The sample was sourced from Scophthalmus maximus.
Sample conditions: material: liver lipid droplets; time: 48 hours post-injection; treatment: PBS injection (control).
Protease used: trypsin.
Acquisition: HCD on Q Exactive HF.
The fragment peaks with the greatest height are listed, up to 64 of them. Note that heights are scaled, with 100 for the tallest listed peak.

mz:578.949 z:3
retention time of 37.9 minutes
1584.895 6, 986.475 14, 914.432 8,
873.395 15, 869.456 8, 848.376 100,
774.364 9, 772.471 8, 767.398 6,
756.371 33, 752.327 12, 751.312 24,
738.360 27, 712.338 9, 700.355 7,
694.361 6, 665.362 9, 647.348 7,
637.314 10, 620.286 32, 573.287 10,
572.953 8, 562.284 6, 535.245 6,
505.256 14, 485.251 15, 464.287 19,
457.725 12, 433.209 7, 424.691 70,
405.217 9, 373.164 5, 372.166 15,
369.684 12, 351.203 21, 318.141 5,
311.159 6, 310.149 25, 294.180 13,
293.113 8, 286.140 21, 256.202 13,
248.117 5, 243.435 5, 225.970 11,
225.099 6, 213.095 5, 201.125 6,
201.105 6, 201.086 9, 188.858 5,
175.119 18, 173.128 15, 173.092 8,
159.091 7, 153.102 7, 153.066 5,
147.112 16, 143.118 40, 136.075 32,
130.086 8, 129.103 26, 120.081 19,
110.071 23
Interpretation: SHFISTTLPMDC(+57.02)AVR (99%)
Explained intensity: 39%
Neutral mass: 1733.825 Da
Fragment assignments: 110.07 = imm H | 120.08 = imm F | 173.13 = IS-CO internal | 175.12 = y1 | 201.13 = IS internal | 225.10 = b2 | 372.17 = b3 | 424.69 = y7²⁺ | 485.25 = b4 | 505.26 = y4 | 620.29 = y5 | 756.37 = b7-H2O | 848.38 = y7 | 869.46 = b8-H2O